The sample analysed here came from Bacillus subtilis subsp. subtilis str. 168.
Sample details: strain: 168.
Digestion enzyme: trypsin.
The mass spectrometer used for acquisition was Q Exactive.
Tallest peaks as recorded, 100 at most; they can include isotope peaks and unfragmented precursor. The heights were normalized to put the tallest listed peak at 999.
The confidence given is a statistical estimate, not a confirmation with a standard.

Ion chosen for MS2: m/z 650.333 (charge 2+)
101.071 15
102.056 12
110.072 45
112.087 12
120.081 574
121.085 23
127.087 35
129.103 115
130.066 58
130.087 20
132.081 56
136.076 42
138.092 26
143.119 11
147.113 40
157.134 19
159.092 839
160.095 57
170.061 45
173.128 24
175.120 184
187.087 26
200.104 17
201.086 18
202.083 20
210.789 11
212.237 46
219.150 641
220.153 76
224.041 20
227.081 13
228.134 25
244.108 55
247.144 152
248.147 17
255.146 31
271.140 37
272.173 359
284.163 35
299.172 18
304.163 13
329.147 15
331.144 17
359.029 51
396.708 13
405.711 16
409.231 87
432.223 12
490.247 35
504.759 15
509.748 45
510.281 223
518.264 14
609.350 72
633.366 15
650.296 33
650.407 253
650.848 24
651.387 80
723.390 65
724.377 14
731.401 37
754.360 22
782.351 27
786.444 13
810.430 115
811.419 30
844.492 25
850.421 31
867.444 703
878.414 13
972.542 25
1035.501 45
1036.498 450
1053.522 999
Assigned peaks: y1 175.12, y2 272.17, y3 409.23, y4 510.28, y5 609.35, y6 723.39, y7 810.43, y7^2 405.71, y8 867.44, y9 1053.52, b2 247.14, b4 490.25, y2-NH3 255.15, y7-H2O^2 396.71, y8-NH3 850.42, y9-H2O 1035.50, y9-NH3 1036.50, y9-H2O^2 518.26, a2 219.15, internal SN 202.08, internal WG 244.11, internal WGS 331.14, imm. H 110.07, imm. R-NH3 112.09, imm. F 120.08, imm. W 159.09, imm. F iso1 121.09, imm. W iso1 160.10, a2 iso1 220.15, b2 iso1 248.15
Putative IDs:
1. FVWGSNVTHPR (confidence 0.99)
Chemical formula: C60H86N18O15 | Monoisotopic mass: 1298.6520 Da | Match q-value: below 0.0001 | Neutral mass: 1298.651 Da | Order not fixed by the main ion series: F1-V2